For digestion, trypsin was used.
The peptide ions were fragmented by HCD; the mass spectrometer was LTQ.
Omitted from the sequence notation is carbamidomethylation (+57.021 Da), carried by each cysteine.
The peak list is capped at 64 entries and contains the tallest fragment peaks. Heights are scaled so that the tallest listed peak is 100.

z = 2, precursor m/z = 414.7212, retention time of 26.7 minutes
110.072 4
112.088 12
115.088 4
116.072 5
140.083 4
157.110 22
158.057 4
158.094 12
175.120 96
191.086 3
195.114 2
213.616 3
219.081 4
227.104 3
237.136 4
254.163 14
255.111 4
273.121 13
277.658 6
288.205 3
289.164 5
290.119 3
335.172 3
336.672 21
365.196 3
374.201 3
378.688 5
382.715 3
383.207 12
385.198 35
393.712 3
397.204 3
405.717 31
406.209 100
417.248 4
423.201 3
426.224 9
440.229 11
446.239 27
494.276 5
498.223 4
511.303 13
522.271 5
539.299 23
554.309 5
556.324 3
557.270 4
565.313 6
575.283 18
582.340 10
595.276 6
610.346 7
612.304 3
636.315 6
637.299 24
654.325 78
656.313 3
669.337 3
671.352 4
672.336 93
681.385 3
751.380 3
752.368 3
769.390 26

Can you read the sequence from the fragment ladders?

The precursor at m/z 414.7212, charge 2+, has a neutral mass of 827.428 Da.

y series, read from the C-terminus, starting from water plus a proton (19.018):
y1 175.120: +156.102 = R
y 446.239: +271.119 = maybe D + R; order not shown
y 575.283: +129.044 = E
y 672.336: +97.053 = P
The whole peptide (MH+) lies 156.10 above the last y ion, matching R

In the b series, reading runs from the N-terminus and begins at a proton (1.007):
b2 254.163: +253.156 = maybe P + R; order not shown
b3 383.207: +129.044 = E
b4 440.229: +57.022 = G
b5 539.299: +99.070 = V
b6 654.325: +115.026 = D
Remainder from the last b ion to MH+ minus water: 156.10 = R

Match = RPEGVDR, mass (calc.) = 827.425 Da.

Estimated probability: 99%
Fragment ions: y1 (175.120), y4 (446.239), y5 (575.283), y6 (672.336), y6^2 (336.672), b2 (254.163), b3 (383.207), b4 (440.229), b5 (539.299), b6 (654.325), y1-18 (157.110), y1-17 (158.094), y2-17 (273.121), y5-18 (557.270), b2-17 (237.136), b3-18 (365.196), b4-17 (423.201), b5-17 (522.271), b6-18 (636.315), b6-17 (637.299), a5 (511.303), parent-18^2 (405.717), parent-17^2 (406.209), int(PE) (227.104), int(PEGVD) (498.223), imm(R-17) (112.088)
Likely also present: M[Oxidation]AALHGGR (2+, m/z 414.71): b2 (219.081), y3 (289.164), b3 (290.119), y4 (426.224), y6 (610.346), y7 (681.385)